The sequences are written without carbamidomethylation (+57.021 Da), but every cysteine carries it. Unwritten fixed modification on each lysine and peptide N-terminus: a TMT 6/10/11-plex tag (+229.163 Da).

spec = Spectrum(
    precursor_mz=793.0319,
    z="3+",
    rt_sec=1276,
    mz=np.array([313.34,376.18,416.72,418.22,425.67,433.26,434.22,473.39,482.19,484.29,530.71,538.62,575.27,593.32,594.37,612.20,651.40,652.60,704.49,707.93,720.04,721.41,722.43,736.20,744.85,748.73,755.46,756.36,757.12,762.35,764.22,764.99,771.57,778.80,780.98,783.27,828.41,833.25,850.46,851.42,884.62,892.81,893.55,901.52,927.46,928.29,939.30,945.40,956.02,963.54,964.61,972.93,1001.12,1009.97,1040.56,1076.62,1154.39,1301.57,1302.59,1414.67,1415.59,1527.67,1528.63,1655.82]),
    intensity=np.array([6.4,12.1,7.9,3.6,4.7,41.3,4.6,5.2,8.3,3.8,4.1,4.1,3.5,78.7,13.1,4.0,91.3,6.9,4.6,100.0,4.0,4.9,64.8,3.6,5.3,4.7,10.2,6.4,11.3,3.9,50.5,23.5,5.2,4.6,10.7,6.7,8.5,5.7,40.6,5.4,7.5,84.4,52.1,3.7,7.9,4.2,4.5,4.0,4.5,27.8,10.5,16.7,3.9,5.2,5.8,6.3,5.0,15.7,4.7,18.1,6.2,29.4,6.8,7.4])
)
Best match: CNCDCTNFLLQECGK
Probability correct: 99%
Mods: only the fixed ones
Intensity explained: 77%
Protein: Mediator of RNA polymerase II transcription subunit 24 (MED24, O75448)
Position in protein: 355-369
Neutral mass: 2376.074 Da
Stretches of unproven order: C1-C5, T6-N7
Ion assignments:
376.18  y1
433.26  y2
593.32  y3
722.43  y4
850.46  y5
425.67  y5++
963.54  y6
482.19  y6++
1076.62  y7
720.04  y10++
939.30  b5
1154.39  b7
1301.57  b8
651.40  b8++
1414.67  b9
707.93  b9++
1527.67  b10
764.22  b10++
1655.82  b11
828.41  b11++
892.81  b12++
972.93  b13++
575.27  y3-H2O
762.35  b4-NH3
755.46  b10-H2O++
434.22  y2 isotope
594.37  y3 isotope
851.42  y5 isotope
964.61  y6 isotope
1302.59  b8 isotope
1415.59  b9 isotope
1528.63  b10 isotope

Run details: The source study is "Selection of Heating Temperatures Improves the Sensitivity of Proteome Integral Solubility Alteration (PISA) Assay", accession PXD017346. The sample derives from Homo sapiens. Recorded for this sample: material: cell line lysate. Proteolysis was carried out with trypsin. The measurements used Orbitrap Fusion as the mass spectrometer and CID for fragmentation. Fragment m/z values are accurate only to about 0.5.